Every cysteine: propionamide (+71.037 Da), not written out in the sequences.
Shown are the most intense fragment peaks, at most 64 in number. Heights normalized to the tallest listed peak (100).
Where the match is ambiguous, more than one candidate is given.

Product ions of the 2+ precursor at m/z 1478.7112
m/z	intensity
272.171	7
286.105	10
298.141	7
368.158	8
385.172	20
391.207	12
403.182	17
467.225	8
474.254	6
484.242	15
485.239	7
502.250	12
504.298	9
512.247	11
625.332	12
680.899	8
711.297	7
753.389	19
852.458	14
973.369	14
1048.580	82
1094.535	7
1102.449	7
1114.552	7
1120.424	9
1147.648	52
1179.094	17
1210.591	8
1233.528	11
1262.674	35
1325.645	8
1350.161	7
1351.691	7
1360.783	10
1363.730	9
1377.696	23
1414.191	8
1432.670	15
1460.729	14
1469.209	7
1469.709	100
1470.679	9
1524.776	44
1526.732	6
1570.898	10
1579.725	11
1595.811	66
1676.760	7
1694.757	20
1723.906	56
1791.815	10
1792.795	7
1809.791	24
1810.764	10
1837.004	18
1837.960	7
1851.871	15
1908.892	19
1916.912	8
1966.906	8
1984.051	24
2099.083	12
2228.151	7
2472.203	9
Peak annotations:
1469.709: precursor-H2O++
1048.580: y9
1595.811: y14
1723.906: y15
1147.648: y10
1524.776: y13
1262.674: y11
1984.051: y17
1809.791: b17
1377.696: y12
1694.757: b16
753.389: y6
1837.004: y16
1179.094: y20++
1432.670: b14
852.458: y7
973.369: b10
625.332: y5
2099.083: y18
512.247: y4
1233.528: b12
1579.725: b15
2472.203: y21
467.225: b6-H2O
1414.191: y26++
368.158: b5-H2O
1676.760: b16-H2O
485.239: b6
1102.449: b11-H2O
711.297: b8-H2O
1114.552: y19++
2228.151: y19
1350.161: y24++
Assignment: EGAGAVDEEDFIKAFDDVPVVQIYSSR, probability 99%
PTMs: none
Formula: C131H198N32O46
Precursor error: -2.0 ppm

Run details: The sample analysed here came from Homo sapiens. Digested with trypsin. Mass spectrometer: Q Exactive HF. Fragmentation method: HCD.